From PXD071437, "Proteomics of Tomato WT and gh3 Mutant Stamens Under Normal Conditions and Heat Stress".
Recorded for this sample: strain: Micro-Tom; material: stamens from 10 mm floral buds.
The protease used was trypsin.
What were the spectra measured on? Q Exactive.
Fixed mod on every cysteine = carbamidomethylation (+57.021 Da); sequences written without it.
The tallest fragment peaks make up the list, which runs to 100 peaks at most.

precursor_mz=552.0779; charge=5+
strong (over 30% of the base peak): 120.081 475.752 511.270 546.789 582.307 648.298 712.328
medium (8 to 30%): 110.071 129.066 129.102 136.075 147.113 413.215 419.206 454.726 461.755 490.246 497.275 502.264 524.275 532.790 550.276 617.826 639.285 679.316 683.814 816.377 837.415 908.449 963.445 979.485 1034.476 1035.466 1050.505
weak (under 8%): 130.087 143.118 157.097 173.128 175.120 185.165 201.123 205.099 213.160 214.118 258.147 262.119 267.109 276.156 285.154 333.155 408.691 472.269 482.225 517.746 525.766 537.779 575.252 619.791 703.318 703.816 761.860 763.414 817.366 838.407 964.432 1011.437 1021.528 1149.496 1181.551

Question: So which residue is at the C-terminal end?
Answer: Lysine, written K.

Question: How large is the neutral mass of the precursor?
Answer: 2755.353 Da, where the mass equals 5 times (m/z − 1.00728).

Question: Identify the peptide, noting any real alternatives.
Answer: HKIEEEIAAAAAVGAGGFAFHEHHEK
Probability: 95%
Close rivals: none found

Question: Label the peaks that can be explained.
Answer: y1 = 147.11, y2 = 276.16, y3 = 413.22, y4 = 550.28, y5 = 679.32, y6 = 816.38, y6²⁺ = 408.69, y7 = 963.45, y7²⁺ = 482.23, y8 = 1034.48, y8²⁺ = 517.75, y9 = 1181.55, y10²⁺ = 619.79, y11²⁺ = 648.30, y12²⁺ = 683.81, y13²⁺ = 712.33, y14²⁺ = 761.86, b8²⁺ = 475.75, b9 = 1021.53, b9²⁺ = 511.27, b10²⁺ = 546.79, b11²⁺ = 582.31, b12²⁺ = 617.83, y1-H2O = 129.10, y1-NH3 = 130.09, y2-H2O = 258.15, y13-H2O²⁺ = 703.32, y13-NH3²⁺ = 703.82, b9-H2O²⁺ = 502.26, b10-H2O²⁺ = 537.78, int GA = 129.07, int VG = 157.10, int GF = 205.10, int AAA = 214.12, int GGF = 262.12, int HE = 267.11, int AAAA = 285.15, int AGGF = 333.16, imm(H) = 110.07, imm(F) = 120.08

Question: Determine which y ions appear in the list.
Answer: y1, y2, y3, y4, y5, y6, y7, y8, y9, y10, y11, y12, y13 and y14.